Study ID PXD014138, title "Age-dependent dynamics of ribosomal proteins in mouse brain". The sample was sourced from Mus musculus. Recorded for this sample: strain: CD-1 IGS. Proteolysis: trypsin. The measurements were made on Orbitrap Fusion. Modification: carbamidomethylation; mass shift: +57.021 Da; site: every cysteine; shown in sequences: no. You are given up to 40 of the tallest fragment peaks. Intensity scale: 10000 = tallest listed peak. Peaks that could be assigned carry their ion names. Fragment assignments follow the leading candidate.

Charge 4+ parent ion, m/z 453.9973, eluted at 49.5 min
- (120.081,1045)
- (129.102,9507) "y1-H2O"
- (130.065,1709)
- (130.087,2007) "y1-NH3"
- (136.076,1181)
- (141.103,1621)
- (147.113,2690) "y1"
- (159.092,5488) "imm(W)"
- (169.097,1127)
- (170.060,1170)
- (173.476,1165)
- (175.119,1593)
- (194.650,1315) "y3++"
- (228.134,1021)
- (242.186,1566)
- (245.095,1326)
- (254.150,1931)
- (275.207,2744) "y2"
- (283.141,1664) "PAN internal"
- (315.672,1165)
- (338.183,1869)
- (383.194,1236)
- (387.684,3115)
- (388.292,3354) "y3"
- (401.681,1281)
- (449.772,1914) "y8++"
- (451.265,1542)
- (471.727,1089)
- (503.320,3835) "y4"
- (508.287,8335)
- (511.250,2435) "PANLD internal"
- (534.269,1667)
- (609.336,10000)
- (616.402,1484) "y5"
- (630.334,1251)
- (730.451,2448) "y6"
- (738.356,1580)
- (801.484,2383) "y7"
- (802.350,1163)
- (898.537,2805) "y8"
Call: LPM(+15.99)NKEWPANLDLKK (confidence 0.99)
Elemental formula: C82H133N21O23S
Calculated monoisotopic mass: 1811.9604 Da
Intensity explained: 47%
Cleavages seen: 8 of 14
Taxon: Mus musculus
Observed mass: 1811.960 Da
Order not shown by the fragments: L1-W7